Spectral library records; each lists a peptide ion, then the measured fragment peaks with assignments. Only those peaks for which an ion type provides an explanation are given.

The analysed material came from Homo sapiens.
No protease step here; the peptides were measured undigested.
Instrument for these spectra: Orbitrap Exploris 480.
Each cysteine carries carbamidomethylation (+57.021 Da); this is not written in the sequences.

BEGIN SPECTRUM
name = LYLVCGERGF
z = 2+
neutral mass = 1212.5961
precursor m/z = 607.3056
133.0424[2] = immonium C(cam), 136.0756[29] = immonium Y, 166.0862[4] = y1, 185.1647[12] = internal-LV-CO, 213.1598[6] = internal-LV, 249.1599[74] = a2, 277.1547[75] = b2, 363.1550[7] = y6++, 376.2201[2] = internal-YLV, 379.2077[4] = y3,
390.2387[29] = b3, 412.6903[6] = y7++, 461.3105[4] = a4, 469.2329[6] = y8++, 489.3065[2] = b4, 508.2475[2] = y4, 550.7641[3] = y9++, 565.2724[24] = y5, 708.2809[2] = y6-NH3, 725.3036[100] = y6,
824.3717[77] = y7, 937.4554[87] = y8, 1100.5198[13] = y9
END SPECTRUM
Probability: 0.99

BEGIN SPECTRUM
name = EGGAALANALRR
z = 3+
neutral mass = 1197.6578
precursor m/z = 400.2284
101.0711[5] = internal-GA-CO, 102.0551[8] = a1, 129.0659[4] = internal-GA, 157.1340[5] = internal-AL-CO, 169.0610[13] = b2-H2O, 175.1192[7] = y1, 185.1288[3] = internal-AL, 297.1196[22] = b4-H2O, 315.1960[5] = y5++, 350.7149[42] = y6++,
368.1570[8] = b5-H2O, 407.2568[77] = y7++, 442.7754[100] = y8++, 478.2944[13] = y9++, 506.8050[26] = y10++, 535.3152[17] = y11++, 612.3562[4] = y5-NH3, 683.3994[5] = y6-NH3
END SPECTRUM
Probability: 0.99